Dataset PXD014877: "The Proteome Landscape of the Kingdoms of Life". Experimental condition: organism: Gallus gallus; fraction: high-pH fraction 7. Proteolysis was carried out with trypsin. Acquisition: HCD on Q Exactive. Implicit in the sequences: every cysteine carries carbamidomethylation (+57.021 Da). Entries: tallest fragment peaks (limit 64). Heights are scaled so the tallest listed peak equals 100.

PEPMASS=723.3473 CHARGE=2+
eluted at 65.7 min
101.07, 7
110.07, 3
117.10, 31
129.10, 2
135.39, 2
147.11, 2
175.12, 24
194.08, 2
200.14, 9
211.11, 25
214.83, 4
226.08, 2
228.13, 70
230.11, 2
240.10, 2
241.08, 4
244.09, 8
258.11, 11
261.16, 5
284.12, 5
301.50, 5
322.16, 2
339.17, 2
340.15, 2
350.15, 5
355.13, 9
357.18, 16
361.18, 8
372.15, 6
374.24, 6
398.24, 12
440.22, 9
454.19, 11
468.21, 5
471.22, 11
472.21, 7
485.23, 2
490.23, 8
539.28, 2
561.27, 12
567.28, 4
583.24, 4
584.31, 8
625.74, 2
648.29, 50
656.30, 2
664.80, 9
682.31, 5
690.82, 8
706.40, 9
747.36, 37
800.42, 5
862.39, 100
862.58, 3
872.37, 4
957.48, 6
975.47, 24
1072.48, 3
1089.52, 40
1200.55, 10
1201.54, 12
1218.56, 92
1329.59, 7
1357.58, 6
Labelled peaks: 175.12: y1, 361.18: y3, 490.23: y4, 561.27: y5, 648.29: y6, 747.36: y7, 862.39: y8, 975.47: y9, 1089.52: y10, 1218.56: y11, 228.13: b2, 357.18: b3, 471.22: b4, 584.31: b5, 1072.48: y10-NH3, 1200.55: y11-H2O, 1201.54: y11-NH3, 1329.59: y12-NH3, 664.80: y12-H2O++, 211.11: b2-NH3, 339.17: b3-H2O, 340.15: b3-NH3, 454.19: b4-NH3, 567.28: b5-NH3, 682.31: b6-NH3, 200.14: a2, 226.08: int. EN-H2O, 230.11: int. QE-CO, 240.10: int. QE-H2O, 244.09: int. EN, 258.11: int. QE, 372.15: int. QEN, 472.21: int. ENID, 485.23: int. QENI, 101.07: Imm-Q
Call: VQENIDVSAEADR
How sure: 0.99
Alternatives: none found
Modifications: none
Chemical formula: C58H96N18O25
Error: +0.4 ppm
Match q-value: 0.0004
Precursor neutral mass: 1444.680 Da
Stretches of unproven order: V1-Q2, A11-D12